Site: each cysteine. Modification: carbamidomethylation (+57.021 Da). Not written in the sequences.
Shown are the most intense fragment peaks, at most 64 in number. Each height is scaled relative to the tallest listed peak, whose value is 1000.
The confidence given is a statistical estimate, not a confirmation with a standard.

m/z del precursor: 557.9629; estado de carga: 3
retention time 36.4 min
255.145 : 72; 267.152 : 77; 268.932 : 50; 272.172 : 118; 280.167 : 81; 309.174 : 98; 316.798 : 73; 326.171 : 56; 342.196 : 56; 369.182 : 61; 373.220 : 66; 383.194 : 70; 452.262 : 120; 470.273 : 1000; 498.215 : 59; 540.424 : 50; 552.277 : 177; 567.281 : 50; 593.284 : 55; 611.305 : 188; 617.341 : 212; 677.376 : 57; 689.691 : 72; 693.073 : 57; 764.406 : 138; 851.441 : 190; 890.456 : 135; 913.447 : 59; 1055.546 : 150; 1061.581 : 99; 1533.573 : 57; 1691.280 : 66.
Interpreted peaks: {"255.145": "y2-NH3+", "272.172": "y2+", "309.174": "y5++", "326.171": "internal PVE", "373.220": "y3+", "383.194": "b4+", "452.262": "y4-H2O+", "470.273": "y4+", "611.305": "b6+", "617.341": "y5+", "764.406": "y6+", "851.441": "y7+", "890.456": "b9-H2O+", "1055.546": "b10+", "1061.581": "y9+"}
Rank 1: LDGPVEPLSFFPTPR (99%)
Chemical formula: C79H118N18O22; Calculated mass: 1670.8668 Da; Precursor mass error: +0.0 ppm; Share of listed intensity explained: 70%; Backbone bonds with an ion: 8 of 14; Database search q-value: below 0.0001; Organism: Myxococcus xanthus; Neutral mass: 1670.867 Da; Stretches of unproven order: L1-P4, V5-E6, P7-L8, P14-R15

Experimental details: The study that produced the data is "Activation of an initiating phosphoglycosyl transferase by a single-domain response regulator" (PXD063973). The sample comes from Myxococcus xanthus DK 1622. Recorded for this sample: strain: DK1622 background; material: cells. Protease: trypsin. The peptide ions were fragmented by HCD; the mass spectrometer was Orbitrap Exploris 480.